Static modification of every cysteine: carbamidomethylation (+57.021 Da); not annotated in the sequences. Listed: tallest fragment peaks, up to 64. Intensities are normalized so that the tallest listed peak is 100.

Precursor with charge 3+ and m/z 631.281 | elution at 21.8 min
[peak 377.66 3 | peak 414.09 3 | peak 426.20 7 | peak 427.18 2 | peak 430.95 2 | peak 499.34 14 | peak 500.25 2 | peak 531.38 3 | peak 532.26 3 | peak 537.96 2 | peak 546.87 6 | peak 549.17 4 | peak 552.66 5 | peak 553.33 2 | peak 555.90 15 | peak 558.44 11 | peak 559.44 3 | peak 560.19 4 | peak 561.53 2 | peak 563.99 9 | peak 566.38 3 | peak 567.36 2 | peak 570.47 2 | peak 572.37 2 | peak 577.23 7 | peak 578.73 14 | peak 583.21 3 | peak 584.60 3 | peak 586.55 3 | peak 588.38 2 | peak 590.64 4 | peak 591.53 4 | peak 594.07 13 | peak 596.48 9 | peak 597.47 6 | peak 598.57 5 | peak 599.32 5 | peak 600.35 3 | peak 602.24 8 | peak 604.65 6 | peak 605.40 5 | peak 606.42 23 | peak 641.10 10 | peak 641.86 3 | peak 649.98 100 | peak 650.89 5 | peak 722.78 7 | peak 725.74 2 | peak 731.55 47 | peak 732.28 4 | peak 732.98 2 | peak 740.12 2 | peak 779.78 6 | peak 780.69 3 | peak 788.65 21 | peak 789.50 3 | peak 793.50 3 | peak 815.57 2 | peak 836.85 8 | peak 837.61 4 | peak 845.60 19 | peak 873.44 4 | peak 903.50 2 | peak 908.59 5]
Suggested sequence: SDNNYSTLNERGDHNR, 99%
Calculated mass: 1890.8205 Da | Matched intensity: 54% | Backbone bonds with an ion: 8 of 15 | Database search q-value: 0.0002 | Observed mass: 1890.821 Da | Order not fixed by the main ion series: S1-D2, N9-D13, H14-R16
Fragment annotation:
y3: 426.20
y8²⁺: 499.34
y9²⁺: 555.90
y10²⁺: 606.42
y11²⁺: 649.98
y12²⁺: 731.55
y13²⁺: 788.65
y14²⁺: 845.60
y14³⁺: 563.99
b5: 594.07
y3 isotope: 427.18

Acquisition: The study's record names Mus musculus and Rattus norvegicus. Recorded for this sample: material: brain membrane fraction; treatment: affinity purification with anti-GBRG2; method: Orbitrap Elite, CID top10. The proteins underwent trypsin digestion. MS2 resolution: low (0.5 m/z tolerance).